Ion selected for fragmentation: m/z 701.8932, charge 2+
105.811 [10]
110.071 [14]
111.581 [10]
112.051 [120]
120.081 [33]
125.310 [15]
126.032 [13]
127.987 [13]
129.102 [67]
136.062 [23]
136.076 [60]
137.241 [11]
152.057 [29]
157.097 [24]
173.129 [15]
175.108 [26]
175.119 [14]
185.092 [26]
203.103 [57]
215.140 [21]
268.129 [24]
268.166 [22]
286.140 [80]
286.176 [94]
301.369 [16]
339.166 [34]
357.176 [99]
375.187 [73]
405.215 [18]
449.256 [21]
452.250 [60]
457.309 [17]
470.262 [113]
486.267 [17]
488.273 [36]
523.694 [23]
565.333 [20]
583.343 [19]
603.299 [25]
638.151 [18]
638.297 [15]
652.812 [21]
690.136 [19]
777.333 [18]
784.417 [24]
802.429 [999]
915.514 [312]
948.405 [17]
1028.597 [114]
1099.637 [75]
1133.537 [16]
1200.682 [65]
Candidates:
* TTTALLPTLENTK, probability 0.90
Modified residues: none; Elemental formula: C61H107N15O22; Matched intensity: 75%; Bonds covered: 5 of 12; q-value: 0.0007; From protein: Uncharacterized protein (A0A913XD70); Organism: Exaiptasia diaphana; Measured neutral mass: 1401.772 Da
Assigned peaks:
* 802.429 = y7+
* 915.514 = y8+
* 1028.597 = y9+
* 1099.637 = y10+
* 1200.682 = y11+
* 203.103 = b2+
* 375.187 = b4+
* 488.273 = b5+
* 129.102 = y1-H2O+
* 784.417 = y7-H2O+
* 449.256 = y8-H2O++
* 185.092 = b2-H2O+
* 286.140 = b3-H2O+
* 357.176 = b4-H2O+
* 470.262 = b5-H2O+
* 583.343 = b6-H2O+
* 175.108 = a2+
* 215.140 = internal TL
* 268.166 = internal TAL-H2O
* 286.176 = internal TAL

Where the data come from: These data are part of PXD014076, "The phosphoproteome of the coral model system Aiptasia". The sample is from Exaiptasia diaphana. Experimental condition: material: whole anemones; extract: TiO2 phosphopeptide enrichment after high pH fractionation. The digestion used trypsin. Where isotope peaks gave a fragment's charge, it was converted to its singly charged m/z.